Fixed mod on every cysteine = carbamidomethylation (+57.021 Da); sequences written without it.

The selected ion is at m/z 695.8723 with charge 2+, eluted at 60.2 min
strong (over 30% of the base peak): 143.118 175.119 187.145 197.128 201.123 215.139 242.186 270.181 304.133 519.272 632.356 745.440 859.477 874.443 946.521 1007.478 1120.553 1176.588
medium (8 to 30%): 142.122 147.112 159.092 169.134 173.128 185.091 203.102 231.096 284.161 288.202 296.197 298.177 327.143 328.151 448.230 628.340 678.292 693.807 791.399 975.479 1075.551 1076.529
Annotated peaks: 175.119 [y(1)], 288.202 [y(2)], 448.230 [y(3)], 519.272 [y(4)], 632.356 [y(5)], 745.440 [y(6)], 859.477 [y(7)], 946.521 [y(8)], 1075.551 [y(9)], 1176.588 [y(10)], 215.139 [b(2)], 197.128 [b(2)-H2O], 298.177 [b(3)-H2O], 187.145 [a(2)], 185.091 [int(TT-H2O)], 203.102 [int(TT)], 231.096 [int(TE)]
Possible sequences:
* LTTESNLLACIR 0.99
Modifications: only the fixed ones
Chemical formula: C58H103N17O20S
Calculated monoisotopic mass: 1389.7286 Da
Error: +1.0 ppm
Matched intensity: 49%
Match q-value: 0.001
Measured neutral mass: 1389.730 Da
Termini: one end was not made by the enzyme

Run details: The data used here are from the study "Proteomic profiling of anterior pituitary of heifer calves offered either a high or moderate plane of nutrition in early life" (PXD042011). Species: Bos taurus. Sample details: material: anterior pituitary; time: 21 weeks of age. Proteolysis was carried out with trypsin. Setup: Q Exactive HF, HCD.